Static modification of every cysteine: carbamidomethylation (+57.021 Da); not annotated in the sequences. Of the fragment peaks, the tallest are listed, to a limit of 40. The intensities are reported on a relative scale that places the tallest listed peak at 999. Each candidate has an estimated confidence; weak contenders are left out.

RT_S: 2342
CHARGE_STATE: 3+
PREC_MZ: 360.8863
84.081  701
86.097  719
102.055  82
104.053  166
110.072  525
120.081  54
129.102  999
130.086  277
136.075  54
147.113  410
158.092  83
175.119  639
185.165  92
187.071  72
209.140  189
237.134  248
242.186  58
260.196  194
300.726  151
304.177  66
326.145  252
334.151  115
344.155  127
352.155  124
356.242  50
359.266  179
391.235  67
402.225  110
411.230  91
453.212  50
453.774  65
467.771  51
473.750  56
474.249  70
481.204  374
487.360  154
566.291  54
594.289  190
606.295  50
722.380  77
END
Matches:
1) HVDELKVLK [confident, 99%]
Elemental formula: C49H85N13O14 | Calculated mass: 1079.6339 Da | Error: +2.9 ppm | Neutral mass: 1079.637 Da | Residues the ladder does not order: H1-V2, D3-E4
Assignments:
ion	m/z
y1	147.113
y2	260.196
y3	359.266
y4	487.360
y5(2+)	300.726
b2	237.134
b4	481.204
b5	594.289
b6	722.380
b7(2+)	411.230
b8(2+)	467.771
y1-H2O	129.102
y1-NH3	130.086
y2-H2O	242.186
y6-H2O(2+)	356.242
b3-H2O	334.151
b7-H2O(2+)	402.225
a2	209.140
a4	453.212
a5	566.291
imm(K-NH3)	84.081
imm(L/I)	86.097
imm(E)	102.055
imm(H)	110.072

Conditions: Origin (species): Homo sapiens. Recorded for this sample: strain: HEK293T; material: cells. The digest was prepared with trypsin. Precursors were fragmented using HCD.